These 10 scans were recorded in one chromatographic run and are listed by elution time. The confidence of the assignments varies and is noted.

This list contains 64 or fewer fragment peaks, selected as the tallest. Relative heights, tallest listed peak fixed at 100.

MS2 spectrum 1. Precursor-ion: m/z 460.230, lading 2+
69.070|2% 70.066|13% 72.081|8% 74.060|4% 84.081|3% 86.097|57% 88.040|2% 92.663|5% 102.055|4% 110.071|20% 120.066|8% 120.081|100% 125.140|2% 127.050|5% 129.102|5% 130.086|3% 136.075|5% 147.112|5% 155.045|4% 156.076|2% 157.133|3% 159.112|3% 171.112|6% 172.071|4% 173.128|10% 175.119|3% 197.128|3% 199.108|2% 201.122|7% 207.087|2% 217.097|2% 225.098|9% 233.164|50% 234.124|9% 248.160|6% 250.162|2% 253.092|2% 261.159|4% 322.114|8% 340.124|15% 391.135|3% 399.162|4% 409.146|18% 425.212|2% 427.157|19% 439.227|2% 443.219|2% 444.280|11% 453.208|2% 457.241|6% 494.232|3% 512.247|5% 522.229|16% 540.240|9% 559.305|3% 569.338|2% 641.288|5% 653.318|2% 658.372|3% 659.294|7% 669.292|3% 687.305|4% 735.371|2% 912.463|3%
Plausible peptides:
1) FISDHSIT 40%
Measured neutral mass: 918.445 Da
Peak assignments: 74.060 (imm T); 86.097 (imm L/I); 88.040 (imm D); 102.055 (y1-H2O); 110.071 (imm H); 120.066 (y1); 120.081 (imm F); 173.128 (internal IS-CO); 201.122 (internal IS); 207.087 (internal HS-H2O); 225.098 (internal HS); 233.164 (a2); 253.092 (internal DH); 261.159 (b2); 322.114 (internal SDH-H2O); 340.124 (internal SDH); 427.157 (internal SDHS); 439.227 (y4-H2O); 453.208 (internal ISDH); 457.241 (y4); 641.288 (y6-H2O); 659.294 (y6); 669.292 (b6-H2O); 687.305 (b6)

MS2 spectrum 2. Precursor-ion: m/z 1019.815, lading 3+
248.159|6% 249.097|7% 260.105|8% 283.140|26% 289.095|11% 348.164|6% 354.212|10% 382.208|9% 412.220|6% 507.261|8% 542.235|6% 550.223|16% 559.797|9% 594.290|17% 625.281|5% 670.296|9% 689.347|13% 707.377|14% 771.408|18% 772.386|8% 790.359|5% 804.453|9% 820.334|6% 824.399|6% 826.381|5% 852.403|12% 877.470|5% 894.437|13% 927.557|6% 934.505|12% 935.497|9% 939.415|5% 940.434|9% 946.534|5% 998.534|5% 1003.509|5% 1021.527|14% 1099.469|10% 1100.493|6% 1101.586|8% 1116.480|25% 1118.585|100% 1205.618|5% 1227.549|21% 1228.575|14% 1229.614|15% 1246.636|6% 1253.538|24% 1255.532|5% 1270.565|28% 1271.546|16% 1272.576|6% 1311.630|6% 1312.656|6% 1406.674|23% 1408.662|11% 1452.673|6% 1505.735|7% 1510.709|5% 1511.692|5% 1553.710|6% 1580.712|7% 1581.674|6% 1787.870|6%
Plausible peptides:
1) VVVC(+57.02)QEHSC(+57.02)K(+43.01)PGQVC(+57.02)QPSGGILSC(+57.02)VTK 90%
Monoisotopic mass: 3056.4300 Da | Measured neutral mass: 3056.423 Da | Order taken from the database: V1-H7, S8-C9, P11-Q13, G20-I21, C24-V25, T26-K27
Peak assignments: 248.159 (y2); 260.105 (internal VC(+57.02)); 283.140 (internal PGQ); 289.095 (internal C(+57.02)Q); 382.208 (internal PGQV); 412.220 (internal PSGGI); 507.261 (y4); 542.235 (internal PGQVC(+57.02)); 559.797 (y11^2+); 594.290 (y5); 670.296 (internal PGQVC(+57.02)Q); 707.377 (y6); 826.381 (b14^2+); 852.403 (b7); 877.470 (y8); 894.437 (y17^2+); 934.505 (y9); 1003.509 (y10-H2O); 1021.527 (y10); 1099.469 (b9); 1118.585 (y11); 1227.549 (y22-H2O^2+); 1229.614 (y12-NH3); 1246.636 (y12); 1253.538 (b10-NH3); 1270.565 (b10); 1406.674 (y13); 1505.735 (y14); 1787.870 (y17)

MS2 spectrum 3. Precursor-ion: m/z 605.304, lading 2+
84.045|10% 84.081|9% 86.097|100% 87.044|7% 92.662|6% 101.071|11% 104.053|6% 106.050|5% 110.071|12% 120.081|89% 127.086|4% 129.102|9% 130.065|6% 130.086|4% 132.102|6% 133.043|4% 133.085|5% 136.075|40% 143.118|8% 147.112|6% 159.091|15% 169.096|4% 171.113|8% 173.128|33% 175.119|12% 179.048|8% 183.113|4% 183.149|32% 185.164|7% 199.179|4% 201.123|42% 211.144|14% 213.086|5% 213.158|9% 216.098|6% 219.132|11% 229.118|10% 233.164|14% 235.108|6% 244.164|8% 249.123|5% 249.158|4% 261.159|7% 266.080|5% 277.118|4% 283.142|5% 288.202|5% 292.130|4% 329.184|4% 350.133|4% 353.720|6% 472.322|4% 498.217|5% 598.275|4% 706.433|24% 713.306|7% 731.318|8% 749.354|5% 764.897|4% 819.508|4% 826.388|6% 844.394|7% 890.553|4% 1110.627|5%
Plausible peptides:
1) DLGTESQIFIS 75%
Measured neutral mass: 1208.593 Da
Peak assignments: 84.045 (imm E-H2O); 86.097 (imm L/I); 101.071 (imm Q); 106.050 (y1); 120.081 (imm F); 201.123 (a2); 219.132 (y2); 229.118 (b2); 329.184 (internal SQI); 498.217 (b5-H2O); 713.306 (b7-H2O); 731.318 (b7); 826.388 (b8-H2O); 844.394 (b8)

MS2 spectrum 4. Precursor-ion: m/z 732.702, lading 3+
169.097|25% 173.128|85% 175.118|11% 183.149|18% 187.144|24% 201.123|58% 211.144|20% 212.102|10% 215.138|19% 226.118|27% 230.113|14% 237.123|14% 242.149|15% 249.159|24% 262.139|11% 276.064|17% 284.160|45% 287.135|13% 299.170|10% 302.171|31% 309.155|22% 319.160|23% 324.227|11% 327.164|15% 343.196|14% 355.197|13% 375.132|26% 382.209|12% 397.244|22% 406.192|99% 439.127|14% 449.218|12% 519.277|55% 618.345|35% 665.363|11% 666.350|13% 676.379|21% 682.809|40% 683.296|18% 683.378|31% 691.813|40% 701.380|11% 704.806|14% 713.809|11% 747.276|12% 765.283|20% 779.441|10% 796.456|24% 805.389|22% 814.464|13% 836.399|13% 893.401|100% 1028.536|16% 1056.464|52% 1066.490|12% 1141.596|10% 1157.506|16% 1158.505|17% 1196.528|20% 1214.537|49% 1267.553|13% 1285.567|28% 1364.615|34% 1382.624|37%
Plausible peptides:
1) SLTLQTGLPAGTYC(+57.02)DVISGDK 99%
Monoisotopic mass: 2195.0780 Da | Measured neutral mass: 2195.084 Da | Order taken from the database: S1-L2, L4-G7, C14-D15, D20-K21
Peak assignments: 169.097 (internal PA); 173.128 (a2); 183.149 (internal LP-CO); 187.144 (internal LT-CO); 201.123 (b2); 211.144 (internal LP); 212.102 (internal QT-H2O); 215.138 (internal LT); 226.118 (internal PAG); 230.113 (internal QT); 242.149 (internal LQ); 262.139 (y2); 276.064 (internal C(+57.02)D); 284.160 (b3-H2O); 287.135 (internal QTG); 302.171 (b3); 319.160 (y3); 327.164 (internal PAGT); 343.196 (internal TLQ); 375.132 (internal C(+57.02)DV); 397.244 (b4-H2O); 406.192 (y4); 439.127 (internal YC(+57.02)D); 519.277 (y5); 618.345 (y6); 682.809 (y13-H2O^2+); 683.296 (y13-NH3^2+); 683.378 (b7-H2O); 691.813 (y13^2+); 701.380 (b7); 796.456 (b8-H2O); 814.464 (b8); 893.401 (y8); 1056.464 (y9); 1157.506 (y10); 1158.505 (y10 M+1); 1196.528 (y11-H2O); 1214.537 (y11); 1267.553 (y12-H2O); 1285.567 (y12); 1364.615 (y13-H2O); 1382.624 (y13)

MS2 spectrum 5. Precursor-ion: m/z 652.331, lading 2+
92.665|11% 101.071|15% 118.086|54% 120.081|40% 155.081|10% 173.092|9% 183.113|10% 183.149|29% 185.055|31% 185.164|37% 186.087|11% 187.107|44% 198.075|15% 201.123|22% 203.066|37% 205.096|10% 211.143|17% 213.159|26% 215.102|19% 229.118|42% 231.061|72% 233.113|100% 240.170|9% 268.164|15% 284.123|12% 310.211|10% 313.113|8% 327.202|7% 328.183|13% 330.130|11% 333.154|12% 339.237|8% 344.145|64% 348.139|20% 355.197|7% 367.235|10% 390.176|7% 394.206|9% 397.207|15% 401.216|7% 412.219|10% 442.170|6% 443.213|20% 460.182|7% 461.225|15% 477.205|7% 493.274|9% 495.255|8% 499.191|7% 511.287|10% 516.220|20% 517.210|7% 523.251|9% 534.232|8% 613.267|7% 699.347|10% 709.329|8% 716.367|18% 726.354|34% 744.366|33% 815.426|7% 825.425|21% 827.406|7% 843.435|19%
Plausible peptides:
1) FGQGSGPIVLDDV 99%
Monoisotopic mass: 1302.6456 Da | Measured neutral mass: 1302.647 Da | Order taken from the database: F1-G2, P7-I8
Peak assignments: 101.071 (imm Q); 118.086 (y1); 120.081 (imm F); 205.096 (b2); 215.102 (y2-H2O); 233.113 (y2); 268.164 (internal GPI); 310.211 (internal PIV); 328.183 (internal VLD); 330.130 (y3-H2O); 333.154 (b3); 344.145 (internal LDD); 348.139 (y3); 355.197 (internal SGPI); 367.235 (internal GPIV); 390.176 (b4); 443.213 (y4-H2O); 460.182 (b5-NH3); 461.225 (y4); 477.205 (b5); 516.220 (b6-H2O); 534.232 (b6); 613.267 (b7-H2O); 716.367 (a8); 726.354 (b8-H2O); 744.366 (b8); 825.425 (b9-H2O); 843.435 (b9)

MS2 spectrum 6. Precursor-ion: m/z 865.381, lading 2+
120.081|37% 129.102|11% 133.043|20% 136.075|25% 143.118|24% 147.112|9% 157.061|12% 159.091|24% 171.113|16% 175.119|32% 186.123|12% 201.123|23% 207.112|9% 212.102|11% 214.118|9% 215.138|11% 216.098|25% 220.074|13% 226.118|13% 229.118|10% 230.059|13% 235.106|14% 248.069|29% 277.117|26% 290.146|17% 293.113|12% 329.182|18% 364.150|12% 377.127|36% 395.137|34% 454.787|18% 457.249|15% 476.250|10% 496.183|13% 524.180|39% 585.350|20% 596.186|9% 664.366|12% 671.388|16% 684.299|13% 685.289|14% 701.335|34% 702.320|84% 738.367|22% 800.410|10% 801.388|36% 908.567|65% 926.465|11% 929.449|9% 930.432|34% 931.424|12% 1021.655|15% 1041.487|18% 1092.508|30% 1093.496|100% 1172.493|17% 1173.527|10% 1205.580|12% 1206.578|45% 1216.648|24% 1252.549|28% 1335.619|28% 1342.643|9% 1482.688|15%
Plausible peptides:
1) C(+57.02)SFEIYEVPWEDR 99%
Monoisotopic mass: 1728.7454 Da | Measured neutral mass: 1728.747 Da | Order taken from the database: C1-S2, P9-E11
Peak assignments: 120.081 (imm F); 133.043 (a1); 136.075 (imm Y); 159.091 (imm W); 175.119 (y1); 201.123 (internal EV-CO); 207.112 (internal SF-CO); 220.074 (a2); 229.118 (internal EV); 230.059 (b2-H2O); 235.106 (internal SF); 248.069 (b2); 277.117 (internal FE); 290.146 (y2); 293.113 (internal YE); 364.150 (internal SFE); 377.127 (b3-H2O); 395.137 (b3); 496.183 (a4); 524.180 (b4); 685.289 (y5-NH3); 702.320 (y5); 801.388 (y6); 930.432 (y7); 1093.496 (y8); 1206.578 (y9); 1335.619 (y10); 1482.688 (y11)

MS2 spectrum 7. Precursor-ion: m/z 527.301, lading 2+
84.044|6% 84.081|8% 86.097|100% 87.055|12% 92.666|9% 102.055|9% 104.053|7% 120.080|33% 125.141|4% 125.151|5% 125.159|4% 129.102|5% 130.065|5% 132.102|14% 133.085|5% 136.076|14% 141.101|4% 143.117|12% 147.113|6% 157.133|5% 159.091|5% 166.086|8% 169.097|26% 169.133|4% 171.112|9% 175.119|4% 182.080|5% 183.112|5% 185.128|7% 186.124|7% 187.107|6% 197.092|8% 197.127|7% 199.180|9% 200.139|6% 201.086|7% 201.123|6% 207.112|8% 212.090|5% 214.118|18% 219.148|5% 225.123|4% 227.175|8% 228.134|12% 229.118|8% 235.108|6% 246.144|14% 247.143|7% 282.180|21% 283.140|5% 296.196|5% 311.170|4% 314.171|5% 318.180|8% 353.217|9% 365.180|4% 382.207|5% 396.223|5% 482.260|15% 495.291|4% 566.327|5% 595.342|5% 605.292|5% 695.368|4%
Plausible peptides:
1) VNPALAELNL 99%
Monoisotopic mass: 1052.5866 Da | Measured neutral mass: 1052.587 Da | Order taken from the database: V1-N2
Peak assignments: 84.044 (imm E-H2O); 86.097 (imm L/I); 87.055 (imm N); 102.055 (imm E); 132.102 (y1); 186.124 (a2); 197.092 (b2-NH3); 214.118 (b2); 228.134 (y2-H2O); 229.118 (y2-NH3); 246.144 (y2); 282.180 (internal PAL); 283.140 (internal NPA); 311.170 (b3); 314.171 (internal LAE); 353.217 (internal PALA); 365.180 (b4-NH3); 382.207 (b4); 396.223 (internal NPAL); 482.260 (internal PALAE); 495.291 (b5); 566.327 (b6); 595.342 (internal PALAEL); 695.368 (b7)

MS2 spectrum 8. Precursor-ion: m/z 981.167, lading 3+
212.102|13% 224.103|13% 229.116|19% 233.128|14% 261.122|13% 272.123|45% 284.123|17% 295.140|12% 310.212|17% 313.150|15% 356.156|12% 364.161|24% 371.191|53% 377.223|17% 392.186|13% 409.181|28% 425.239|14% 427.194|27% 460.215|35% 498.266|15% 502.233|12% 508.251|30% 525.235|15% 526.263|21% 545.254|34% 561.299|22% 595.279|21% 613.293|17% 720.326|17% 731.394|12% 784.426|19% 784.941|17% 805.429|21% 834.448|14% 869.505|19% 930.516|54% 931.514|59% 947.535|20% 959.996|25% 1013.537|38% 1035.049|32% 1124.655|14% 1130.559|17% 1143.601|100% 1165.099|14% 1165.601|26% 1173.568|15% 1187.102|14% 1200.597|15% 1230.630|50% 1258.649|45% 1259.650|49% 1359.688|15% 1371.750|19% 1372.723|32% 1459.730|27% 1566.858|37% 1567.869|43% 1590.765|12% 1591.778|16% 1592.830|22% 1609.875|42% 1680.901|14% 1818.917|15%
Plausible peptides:
1) GGPGSAVSPYPTFNPSSDVAALHK(+43.01)AIMVK 40%
Measured neutral mass: 2940.479 Da
Peak assignments: 212.102 (b3); 272.123 (internal PSS); 313.150 (internal PGSA); 356.156 (b5); 377.223 (y3); 409.181 (b6-H2O); 427.194 (b6); 498.266 (a7); 508.251 (b7-H2O); 526.263 (b7); 595.279 (b8-H2O); 613.293 (b8); 805.429 (y15^2+); 869.505 (y7); 1035.049 (y19^2+); 1124.655 (y10); 1165.099 (y21^2+); 1165.601 (y21^2+ M+1); 1592.830 (y15-NH3); 1609.875 (y15)

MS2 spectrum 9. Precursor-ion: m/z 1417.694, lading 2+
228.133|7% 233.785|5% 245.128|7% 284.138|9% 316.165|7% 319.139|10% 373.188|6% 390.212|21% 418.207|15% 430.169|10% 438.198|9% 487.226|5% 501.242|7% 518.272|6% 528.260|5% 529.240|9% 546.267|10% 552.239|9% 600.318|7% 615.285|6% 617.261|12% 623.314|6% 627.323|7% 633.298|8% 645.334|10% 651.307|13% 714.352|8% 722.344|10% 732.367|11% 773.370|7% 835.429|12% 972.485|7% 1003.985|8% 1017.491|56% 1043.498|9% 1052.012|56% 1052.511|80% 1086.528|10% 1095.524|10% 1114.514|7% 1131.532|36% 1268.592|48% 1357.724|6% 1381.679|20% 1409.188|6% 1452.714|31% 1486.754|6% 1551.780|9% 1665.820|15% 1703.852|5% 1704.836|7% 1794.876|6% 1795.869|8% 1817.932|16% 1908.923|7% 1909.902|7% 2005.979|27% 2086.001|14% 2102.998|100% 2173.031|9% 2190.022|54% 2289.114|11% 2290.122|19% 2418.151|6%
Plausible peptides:
1) GFGGVQVSPPNENVAIHNPFRPWWE 99%
Monoisotopic mass: 2833.3725 Da | Measured neutral mass: 2833.373 Da | Order taken from the database: G1-G4, P19-F20, R21-E25
Peak assignments: 228.133 (internal VQ); 245.128 (internal PF); 284.138 (internal PW); 319.139 (b4); 390.212 (a5); 418.207 (b5); 438.198 (internal PPNE); 518.272 (a6); 528.260 (b6-H2O); 529.240 (b6-NH3); 546.267 (b6); 552.239 (internal PPNEN); 627.323 (b7-H2O); 645.334 (b7); 651.307 (internal PPNENV); 714.352 (b8-H2O); 732.367 (b8); 773.370 (y5); 1017.491 (y7); 1043.498 (y17-NH3^2+); 1052.012 (y17^2+); 1052.511 (y17^2+ M+1); 1086.528 (y18-H2O^2+); 1095.524 (y18^2+); 1114.514 (y8-NH3); 1131.532 (y8); 1268.592 (y9); 1381.679 (y10); 1409.188 (precursor-NH3^2+); 1452.714 (y11); 1551.780 (y12); 1665.820 (y13); 1703.852 (b17); 1794.876 (y14); 1795.869 (y14 M+1); 1908.923 (y15); 2005.979 (y16); 2086.001 (y17-NH3); 2102.998 (y17); 2173.031 (y18-NH3); 2190.022 (y18); 2289.114 (y19); 2290.122 (y19 M+1)

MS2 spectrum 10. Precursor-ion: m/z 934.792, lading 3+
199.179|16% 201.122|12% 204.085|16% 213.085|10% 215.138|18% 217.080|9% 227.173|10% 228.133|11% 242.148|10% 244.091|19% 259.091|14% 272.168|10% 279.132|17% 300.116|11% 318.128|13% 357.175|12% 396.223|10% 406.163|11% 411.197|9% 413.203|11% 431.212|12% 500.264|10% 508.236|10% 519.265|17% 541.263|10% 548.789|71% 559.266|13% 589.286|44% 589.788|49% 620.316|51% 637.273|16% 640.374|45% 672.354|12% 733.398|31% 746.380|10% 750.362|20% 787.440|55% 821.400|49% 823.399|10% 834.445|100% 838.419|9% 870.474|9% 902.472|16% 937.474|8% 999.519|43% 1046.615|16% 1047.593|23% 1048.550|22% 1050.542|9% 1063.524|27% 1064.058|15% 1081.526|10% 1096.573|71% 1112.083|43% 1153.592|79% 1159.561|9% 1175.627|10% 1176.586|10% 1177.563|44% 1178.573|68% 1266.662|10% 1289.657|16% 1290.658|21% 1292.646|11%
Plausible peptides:
1) TDTLQIEDFLEETLGPPDFPSLAPR as its M+1 isotope 65%
Measured neutral mass: 2801.354 Da (M+1 peak)
Peak assignments: 217.080 (b2); 272.168 (y2); 300.116 (b3-H2O); 318.128 (b3); 413.203 (b4-H2O); 431.212 (b4); 500.264 (y9^2+); 541.263 (b5-H2O); 548.789 (y10^2+); 559.266 (b5); 640.374 (y6); 672.354 (b6); 787.440 (y7); 902.472 (y8); 999.519 (y9); 1096.573 (y10); 1153.592 (y11); 1177.563 (y21-NH3^2+)

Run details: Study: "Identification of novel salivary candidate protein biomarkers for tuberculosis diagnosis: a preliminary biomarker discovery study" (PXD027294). This one is from Homo sapiens. Saliva from people presenting with symptoms suggestive of tuberculosis was profiled by label-free shotgun proteomics to find candidate diagnostic protein biomarkers. Eleven confirmed TB cases were age-matched with eleven patients with other respiratory diseases, and pooled TB and non-TB samples were also run. The sample: material: saliva. Enzyme used for proteolysis: trypsin. Run on Q Exactive, fragmented with HCD.